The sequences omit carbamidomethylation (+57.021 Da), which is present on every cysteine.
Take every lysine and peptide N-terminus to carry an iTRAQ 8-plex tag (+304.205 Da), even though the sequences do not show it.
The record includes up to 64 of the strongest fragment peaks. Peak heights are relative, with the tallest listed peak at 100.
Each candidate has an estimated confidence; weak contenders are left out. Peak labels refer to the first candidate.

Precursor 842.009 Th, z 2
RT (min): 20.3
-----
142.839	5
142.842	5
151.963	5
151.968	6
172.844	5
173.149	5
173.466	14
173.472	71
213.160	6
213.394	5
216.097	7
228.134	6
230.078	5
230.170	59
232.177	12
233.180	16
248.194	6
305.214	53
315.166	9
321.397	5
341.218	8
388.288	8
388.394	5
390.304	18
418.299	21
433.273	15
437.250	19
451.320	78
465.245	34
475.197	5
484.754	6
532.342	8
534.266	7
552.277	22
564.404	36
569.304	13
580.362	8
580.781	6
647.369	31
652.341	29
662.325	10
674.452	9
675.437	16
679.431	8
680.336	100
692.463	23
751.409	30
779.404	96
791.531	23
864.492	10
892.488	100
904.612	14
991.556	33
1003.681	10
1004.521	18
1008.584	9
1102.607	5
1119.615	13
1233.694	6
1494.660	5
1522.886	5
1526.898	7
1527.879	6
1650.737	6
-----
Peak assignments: 451.320 y1 +K | 564.404 y2 +I | 692.463 y3 +Q | 791.531 y4 +V | 904.612 y5 +L | 1003.681 y6 +V | 465.245 b1 +C | 552.277 b2 +S | 680.336 b3 +Q | 779.404 b4 +V | 892.488 b5 +L | 991.556 b6 +V | 1119.615 b7 +Q | 674.452 y3-H2O | 675.437 y3-NH3 | 534.266 b2-H2O | 662.325 b3-H2O | 437.250 a1 | 652.341 a3 | 751.409 a4 | 864.492 a5 | 213.160 VL internal | 216.097 SQ internal | 228.134 QV internal | 315.166 SQV internal | 341.218 QVL internal | 305.214 cleaved tag
Proposed peptide: CSQVLVQIK, probability 99%
PTMs: only the fixed ones | Theoretical neutral mass: 1682.0010 Da | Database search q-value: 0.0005 | Protein's organism: Saccharomyces cerevisiae | Observed mass: 1682.003 Da | Order not shown by the fragments: none

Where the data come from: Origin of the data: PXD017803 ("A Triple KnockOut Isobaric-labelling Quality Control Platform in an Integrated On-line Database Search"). The sample derives from Saccharomyces cerevisiae. The enzyme used for digestion was trypsin. The fragments were produced by HCD.